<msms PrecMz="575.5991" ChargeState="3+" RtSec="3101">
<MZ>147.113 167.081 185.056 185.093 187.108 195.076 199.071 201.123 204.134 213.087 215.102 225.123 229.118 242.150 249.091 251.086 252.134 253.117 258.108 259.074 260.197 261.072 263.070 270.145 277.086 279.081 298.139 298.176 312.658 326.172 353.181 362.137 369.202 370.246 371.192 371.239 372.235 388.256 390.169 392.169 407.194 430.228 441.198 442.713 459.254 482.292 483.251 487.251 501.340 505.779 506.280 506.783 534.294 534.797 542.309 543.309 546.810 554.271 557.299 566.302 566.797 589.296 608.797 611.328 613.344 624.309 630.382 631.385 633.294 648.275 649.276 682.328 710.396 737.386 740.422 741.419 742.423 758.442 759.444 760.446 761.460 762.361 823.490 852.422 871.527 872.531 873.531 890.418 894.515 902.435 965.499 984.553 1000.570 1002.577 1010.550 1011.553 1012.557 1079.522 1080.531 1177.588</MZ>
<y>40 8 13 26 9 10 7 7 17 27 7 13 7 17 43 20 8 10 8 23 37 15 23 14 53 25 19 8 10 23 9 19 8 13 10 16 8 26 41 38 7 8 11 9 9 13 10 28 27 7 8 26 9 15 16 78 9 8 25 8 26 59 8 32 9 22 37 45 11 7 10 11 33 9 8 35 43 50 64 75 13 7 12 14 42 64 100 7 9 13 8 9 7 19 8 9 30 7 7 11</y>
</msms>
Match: M[+15.9949]DVDAPDIDIHGPEGK, probability 99%
PTMs: oxidation on M1 | Molecular formula: C72H113N19O28S | Theoretical neutral mass: 1723.7723 Da | Intensity explained: 17% | Backbone bonds with an ion: 12 of 15 | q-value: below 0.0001 | Protein: AHNAK nucleoprotein (AHNAK, A0A3Q1NE82) | Protein positions: 3056-3071 | Taxon: Bos taurus | Residues whose order the peaks leave open: M1-D2, D4-A5, P13-E14
Assignments: y1 at 147.113, y2-NH3 at 187.108, b2-CH4SO at 199.071, y2 at 204.134, b2 at 263.070, b3-CH4SO at 298.139, y6^2+ at 312.658, b3 at 362.137, y7^2+ at 369.202, y4 at 430.228, y9^2+ at 483.251, y5 at 487.251, y11^2+ at 589.296, y6 at 624.309, b12^2+ at 648.275, y13^2+ at 682.328, y7 at 737.386, y8 at 852.422, y9 at 965.499, y10 at 1080.531, y11 at 1177.588
Probably co-isolated: M[+15.9949]ELQEIQLK, 2+, precursor 574.31. Ions: y2 at 260.197, b2 at 277.086, y3 at 388.256, b3 at 390.169, y4 at 501.340, y5 at 630.382, y6 at 758.442, y7 at 871.527, y8 at 1000.570

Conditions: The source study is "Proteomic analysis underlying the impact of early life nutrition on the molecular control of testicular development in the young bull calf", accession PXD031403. The sample was prepared from Bos taurus. Recorded for this sample: material: testes parenchyma. The proteins had been digested by trypsin. Instrument used: Q Exactive. Fragmentation used: HCD.